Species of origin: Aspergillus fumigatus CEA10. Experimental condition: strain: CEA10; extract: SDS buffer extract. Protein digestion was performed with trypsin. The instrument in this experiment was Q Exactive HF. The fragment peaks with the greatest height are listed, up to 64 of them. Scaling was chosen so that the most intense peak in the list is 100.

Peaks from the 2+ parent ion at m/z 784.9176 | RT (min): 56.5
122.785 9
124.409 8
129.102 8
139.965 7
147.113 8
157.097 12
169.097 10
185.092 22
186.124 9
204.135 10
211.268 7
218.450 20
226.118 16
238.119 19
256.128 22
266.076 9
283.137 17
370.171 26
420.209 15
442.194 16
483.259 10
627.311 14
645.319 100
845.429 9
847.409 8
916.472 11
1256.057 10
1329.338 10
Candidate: SPANLGLATVPQTDGK [99%]
PTMs: none
Molecular formula: C67H113N19O24
Calculated mass: 1567.8206 Da
Explained intensity: 80%
Neutral mass: 1567.821 Da
Order taken from the database: S1-P2, G6-L7, T9-V10, P11-Q12, T13-D14
Peak annotations: 129.102 -> y1-H2O, 147.113 -> y1, 157.097 -> a2, 169.097 -> int. PA, 185.092 -> b2, 186.124 -> y2-H2O, 204.135 -> y2, 226.118 -> int. PQ, 238.119 -> b3-H2O, 256.128 -> b3, 283.137 -> int. PAN, 370.171 -> b4, 420.209 -> y4, 442.194 -> int. PQTD, 483.259 -> b5, 627.311 -> y6-H2O, 645.319 -> y6, 845.429 -> y8, 916.472 -> y9